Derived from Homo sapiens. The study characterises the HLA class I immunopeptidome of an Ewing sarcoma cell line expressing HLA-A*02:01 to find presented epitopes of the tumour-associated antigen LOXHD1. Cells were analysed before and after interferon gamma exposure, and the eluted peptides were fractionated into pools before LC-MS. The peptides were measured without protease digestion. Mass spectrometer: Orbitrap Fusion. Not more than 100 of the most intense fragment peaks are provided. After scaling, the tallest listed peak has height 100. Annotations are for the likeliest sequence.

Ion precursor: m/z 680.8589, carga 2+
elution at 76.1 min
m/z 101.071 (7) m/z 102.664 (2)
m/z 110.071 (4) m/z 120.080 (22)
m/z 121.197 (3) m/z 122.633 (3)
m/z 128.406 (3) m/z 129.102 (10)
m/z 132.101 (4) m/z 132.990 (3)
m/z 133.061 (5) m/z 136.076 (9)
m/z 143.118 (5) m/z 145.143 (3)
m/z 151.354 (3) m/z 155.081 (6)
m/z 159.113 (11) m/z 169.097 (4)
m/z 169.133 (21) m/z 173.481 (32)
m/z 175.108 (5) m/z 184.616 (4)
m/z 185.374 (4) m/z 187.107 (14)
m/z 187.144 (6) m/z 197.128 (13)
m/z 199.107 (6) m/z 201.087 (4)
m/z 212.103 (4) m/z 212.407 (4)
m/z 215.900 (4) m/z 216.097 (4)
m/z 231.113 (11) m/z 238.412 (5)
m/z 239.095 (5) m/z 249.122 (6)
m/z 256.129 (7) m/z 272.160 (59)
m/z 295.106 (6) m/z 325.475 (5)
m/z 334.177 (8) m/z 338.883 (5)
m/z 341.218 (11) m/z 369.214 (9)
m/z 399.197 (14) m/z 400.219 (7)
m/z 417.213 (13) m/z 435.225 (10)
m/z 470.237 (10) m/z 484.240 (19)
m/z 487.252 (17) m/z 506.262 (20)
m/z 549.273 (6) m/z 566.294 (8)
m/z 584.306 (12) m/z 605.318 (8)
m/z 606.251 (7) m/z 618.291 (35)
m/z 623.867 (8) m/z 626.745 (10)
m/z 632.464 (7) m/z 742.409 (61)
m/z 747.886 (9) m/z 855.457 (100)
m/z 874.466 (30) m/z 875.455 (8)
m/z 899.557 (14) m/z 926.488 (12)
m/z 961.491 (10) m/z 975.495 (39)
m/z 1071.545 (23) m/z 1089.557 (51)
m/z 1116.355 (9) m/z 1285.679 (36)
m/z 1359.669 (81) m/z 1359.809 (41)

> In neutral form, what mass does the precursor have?
Applying (m/z − 1.00728) × 2 yields 1359.703 Da.

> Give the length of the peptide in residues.
14 residues long.

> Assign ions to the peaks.
mz,ion
175.11,y2 +VG
272.16,y3 +P
400.22,y4 +Q
487.25,y5 +S
855.46,y9
926.49,y10 +A
187.11,b2 +SV
334.18,b3 +F
435.23,b4 +T
506.26,b5 +A
874.47,b9
961.49,b10 +S
1089.56,b11 +Q
1285.68,b13 +PV
169.10,b2-H2O
417.21,b4-H2O
1071.55,b11-H2O
159.11,a2
169.13,int(PV-CO)
197.13,int(PV)
199.11,int(PT)
216.10,int(SQ)
231.11,int(FT-H2O)
249.12,int(FT)
256.13,int(PTG)
369.21,int(PTGI)
584.31,int(PTGISQ)
101.07,Q immonium
120.08,F immonium

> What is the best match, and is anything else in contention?
SVFTAPTGISQPVG
Confidence: 0.99
Also possible: none

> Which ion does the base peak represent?
At m/z 855.457 the ion is y9, which denotes the last 9 residues (PTGISQPVG), charge 1+.

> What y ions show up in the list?
y2, y3, y4, y5, y9 and y10.

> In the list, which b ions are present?
b2, b3, b4, b5, b9, b10, b11 and b13.